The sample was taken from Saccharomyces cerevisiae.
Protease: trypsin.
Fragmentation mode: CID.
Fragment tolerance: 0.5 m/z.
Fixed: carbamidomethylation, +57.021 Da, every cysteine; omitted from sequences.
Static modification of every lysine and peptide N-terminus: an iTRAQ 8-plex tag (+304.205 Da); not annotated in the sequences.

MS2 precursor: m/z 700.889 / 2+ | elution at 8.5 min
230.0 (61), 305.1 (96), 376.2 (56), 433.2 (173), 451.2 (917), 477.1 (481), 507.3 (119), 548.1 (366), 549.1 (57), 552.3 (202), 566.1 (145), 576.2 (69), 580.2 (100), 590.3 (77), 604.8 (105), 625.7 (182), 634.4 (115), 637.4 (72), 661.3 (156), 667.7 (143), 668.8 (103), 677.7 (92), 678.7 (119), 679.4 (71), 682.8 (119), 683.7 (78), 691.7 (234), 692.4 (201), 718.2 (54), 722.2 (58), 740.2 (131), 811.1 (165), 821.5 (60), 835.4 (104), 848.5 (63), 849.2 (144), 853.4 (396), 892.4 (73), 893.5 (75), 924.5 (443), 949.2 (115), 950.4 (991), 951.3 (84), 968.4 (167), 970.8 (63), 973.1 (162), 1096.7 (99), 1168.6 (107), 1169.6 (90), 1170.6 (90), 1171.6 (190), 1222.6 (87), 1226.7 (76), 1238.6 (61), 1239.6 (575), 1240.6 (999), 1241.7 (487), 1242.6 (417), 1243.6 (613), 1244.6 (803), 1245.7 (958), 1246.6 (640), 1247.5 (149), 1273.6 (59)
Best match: GDLNMDK, strong, 85%
Modifications: only the fixed ones
Intensity explained: 25%
Taxon: Saccharomyces cerevisiae
Precursor neutral mass: 1399.763 Da
Residues whose order the peaks leave open: G1-D2, N4-M5
Ions assigned: 451.2 (y1), 924.5 (y5), 477.1 (b2), 590.3 (b3), 835.4 (b5), 950.4 (b6), 433.2 (y1-H2O), 679.4 (y3-H2O), 691.7 (parent-H2O(2+)), 951.3 (b6 13C)